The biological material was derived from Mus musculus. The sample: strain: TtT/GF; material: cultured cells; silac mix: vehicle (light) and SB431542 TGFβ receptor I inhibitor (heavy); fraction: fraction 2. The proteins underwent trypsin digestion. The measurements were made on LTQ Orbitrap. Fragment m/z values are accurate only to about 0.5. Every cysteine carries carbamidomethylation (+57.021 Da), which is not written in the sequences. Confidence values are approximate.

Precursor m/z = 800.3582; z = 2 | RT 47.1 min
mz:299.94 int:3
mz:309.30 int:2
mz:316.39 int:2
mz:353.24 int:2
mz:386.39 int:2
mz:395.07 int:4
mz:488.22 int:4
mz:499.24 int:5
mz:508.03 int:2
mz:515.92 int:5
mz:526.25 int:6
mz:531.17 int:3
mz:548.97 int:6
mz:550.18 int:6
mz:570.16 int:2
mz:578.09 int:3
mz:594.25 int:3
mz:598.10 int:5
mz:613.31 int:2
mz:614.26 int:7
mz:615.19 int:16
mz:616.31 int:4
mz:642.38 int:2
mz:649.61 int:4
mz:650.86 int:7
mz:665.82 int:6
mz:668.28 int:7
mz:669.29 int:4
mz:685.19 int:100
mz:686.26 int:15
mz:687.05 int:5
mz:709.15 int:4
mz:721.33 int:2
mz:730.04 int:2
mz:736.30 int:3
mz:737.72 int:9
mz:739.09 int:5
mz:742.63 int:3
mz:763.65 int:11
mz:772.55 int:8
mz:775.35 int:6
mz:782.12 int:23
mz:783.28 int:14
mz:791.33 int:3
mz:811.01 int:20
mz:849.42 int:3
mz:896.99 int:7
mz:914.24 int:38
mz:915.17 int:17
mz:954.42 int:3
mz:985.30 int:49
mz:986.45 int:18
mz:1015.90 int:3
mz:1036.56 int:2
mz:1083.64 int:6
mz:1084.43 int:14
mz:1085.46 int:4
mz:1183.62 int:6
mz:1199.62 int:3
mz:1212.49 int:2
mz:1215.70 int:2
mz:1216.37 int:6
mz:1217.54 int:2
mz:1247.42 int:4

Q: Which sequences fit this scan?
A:
#1 AGCQVVAPSDMMDGR[Label:13C(6)] - very high

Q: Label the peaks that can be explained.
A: [(353.24, "y3"), (914.24, "y8"), (985.30, "y9"), (1084.43, "y10"), (736.30, "y13^2"), (686.26, "b7"), (1247.42, "b12"), (499.24, "b5-17"), (668.28, "b7-18"), (488.22, "a5"), (615.19, "y5 or b6"), (791.33, "precursor-18^2"), (915.17, "y8+i"), (986.45, "y9+i"), (1085.46, "y10+i")]